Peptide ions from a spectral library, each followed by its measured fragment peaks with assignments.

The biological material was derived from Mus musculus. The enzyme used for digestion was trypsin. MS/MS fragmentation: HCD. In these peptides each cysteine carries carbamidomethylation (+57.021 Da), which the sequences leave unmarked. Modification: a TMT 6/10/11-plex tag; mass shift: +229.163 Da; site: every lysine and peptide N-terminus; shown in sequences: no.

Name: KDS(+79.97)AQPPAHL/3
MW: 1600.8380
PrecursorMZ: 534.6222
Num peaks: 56
101.072 3 imm(Q)
110.072 100 imm(H)
112.088 1
115.087 1
138.067 2
156.077 5
167.118 2 internal PP-CO
175.119 4
195.113 7 internal PP
221.039 2
223.156 3
230.171 9 intact tag
238.156 3
251.151 4 y2-H2O
266.151 8 internal PPA
269.161 17 y2
294.218 1 b1++
302.732 1
315.740 4
351.732 15 b2++
375.214 1
386.243 12 b3-H3PO4++
395.249 4
403.210 1 internal PPAH
407.764 6
421.220 1
421.761 14 b4-H3PO4++
430.275 7
430.767 6
439.281 1
465.796 1
470.268 3
471.794 17
476.787 3
477.281 1
479.263 7
480.799 5
485.791 39 b5-H3PO4++
494.796 14
496.284 2
508.290 3
511.810 3
512.324 1
520.782 10
525.774 3 b5-H2O++
543.323 7
553.349 1
582.839 2 b7-H3PO4++
591.849 3
604.365 1
618.363 3 b8-H3PO4++
627.367 5
842.515 1 b4-H3PO4
942.579 3
970.575 8 b5-H3PO4
988.588 2
Posterior probability: 99%